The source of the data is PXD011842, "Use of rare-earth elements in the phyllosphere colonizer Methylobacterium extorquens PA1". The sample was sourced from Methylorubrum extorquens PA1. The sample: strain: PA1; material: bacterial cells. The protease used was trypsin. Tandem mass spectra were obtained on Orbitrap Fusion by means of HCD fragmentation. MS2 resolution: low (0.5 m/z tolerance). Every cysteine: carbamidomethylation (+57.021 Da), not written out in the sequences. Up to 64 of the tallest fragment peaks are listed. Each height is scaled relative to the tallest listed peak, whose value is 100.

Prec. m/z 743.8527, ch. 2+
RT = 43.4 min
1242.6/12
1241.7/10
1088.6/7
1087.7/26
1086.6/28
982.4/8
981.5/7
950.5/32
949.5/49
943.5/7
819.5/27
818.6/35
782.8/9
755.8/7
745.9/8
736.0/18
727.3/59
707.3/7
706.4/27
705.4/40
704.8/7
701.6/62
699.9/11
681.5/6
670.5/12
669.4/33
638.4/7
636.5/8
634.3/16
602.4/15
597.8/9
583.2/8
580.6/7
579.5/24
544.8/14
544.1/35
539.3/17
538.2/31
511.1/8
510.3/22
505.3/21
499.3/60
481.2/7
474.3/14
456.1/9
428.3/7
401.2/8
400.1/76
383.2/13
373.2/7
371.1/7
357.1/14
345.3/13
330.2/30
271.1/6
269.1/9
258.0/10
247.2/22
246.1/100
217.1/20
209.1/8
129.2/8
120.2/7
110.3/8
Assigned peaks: 246.1: y2 +AR; 505.3: y5 +SGD; 634.3: y6 +E; 705.4: y7 +A; 818.6: y8 +L; 949.5: y9 +M; 1086.6: y10 +H; 544.1: y10++; 579.5: y11++ +A; 217.1: b2 +SE; 330.2: b3 +L; 538.2: b5 +AH; 669.4: b6 +M; 982.4: b9 +LAE; 1241.7: b12 +SGD; 383.2: b4-H2O; 373.2: a4; 510.3: a5; 110.3: immonium H; 670.5: b6 isotope; 950.5: y9 isotope
Sequence: SELAHMLAESGDAR (confidence 0.99)
PTMs: none
Formula: C60H99N19O23S
Precursor error: +1.8 ppm
Bond coverage: 9 of 13
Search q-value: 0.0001